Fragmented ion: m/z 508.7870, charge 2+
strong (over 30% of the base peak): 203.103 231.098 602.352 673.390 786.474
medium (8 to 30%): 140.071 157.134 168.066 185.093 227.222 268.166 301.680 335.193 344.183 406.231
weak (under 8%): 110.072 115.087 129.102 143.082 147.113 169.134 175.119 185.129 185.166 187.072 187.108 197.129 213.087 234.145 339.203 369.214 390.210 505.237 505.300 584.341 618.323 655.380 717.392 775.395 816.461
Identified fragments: y1-H2O (129.102); y1 (147.113); int IA-CO (157.134); int PV-CO (169.134); int IA (185.129); int PV (197.129); a2 (203.103); b2-H2O (213.087); b2 (231.098); y2 (234.145); int APV (268.166); y6 2+ (301.680); y3 (335.193); int APVA (339.203); b3 (344.183); int PVAT (369.214); y4 (406.231); y5 (505.300); y6-H2O (584.341); y6 (602.352); y7-H2O (655.380); y7 (673.390); y8 (786.474)
Ranking:
1) TEIAPVATSK (confidence 0.99)
Calculated monoisotopic mass: 1015.5550 Da; Explained intensity: 83%; Bond coverage: 8 of 9; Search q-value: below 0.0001; Source protein: Coatomer subunit gamma-2 (copg2, Q9PUE4); Protein positions: 591-600; Organism: Danio rerio; Measured neutral mass: 1015.559 Da; Residues whose order the peaks leave open: T1-E2

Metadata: Biological source: Danio rerio. Anti-GFP agarose immunoprecipitation from oocyte or embryo lysates, on-bead tryptic digestion; nanoLC (PepMap C18, 120 min gradient) on Orbitrap Exploris 480 or Orbitrap Eclipse with FAIMS, data-dependent acquisition. Digested with trypsin. Fragmented by HCD.